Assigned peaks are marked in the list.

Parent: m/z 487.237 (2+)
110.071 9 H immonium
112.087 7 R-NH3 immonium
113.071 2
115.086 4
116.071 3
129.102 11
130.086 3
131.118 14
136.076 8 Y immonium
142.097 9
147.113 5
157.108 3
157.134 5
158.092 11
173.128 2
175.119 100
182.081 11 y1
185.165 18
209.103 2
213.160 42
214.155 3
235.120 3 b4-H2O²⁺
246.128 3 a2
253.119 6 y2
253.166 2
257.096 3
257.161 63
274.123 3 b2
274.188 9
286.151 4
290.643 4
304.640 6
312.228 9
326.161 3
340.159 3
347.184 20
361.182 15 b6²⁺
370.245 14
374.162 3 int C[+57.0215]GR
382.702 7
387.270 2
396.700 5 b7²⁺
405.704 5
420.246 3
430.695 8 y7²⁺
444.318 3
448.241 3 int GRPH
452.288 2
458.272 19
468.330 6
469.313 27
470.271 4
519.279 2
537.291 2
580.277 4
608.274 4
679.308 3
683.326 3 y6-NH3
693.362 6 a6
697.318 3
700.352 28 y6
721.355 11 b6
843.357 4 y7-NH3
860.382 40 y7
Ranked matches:
  IC[+57.0215]GRPHAY, 55%
  LC[+57.0215]GRPHAY, 30%
These differ only by I and L, which have the same mass.
Measured neutral mass: 972.459 Da

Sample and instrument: The protease here was trypsin. Spectra were acquired by HCD fragmentation; the instrument was Orbitrap Exploris 480.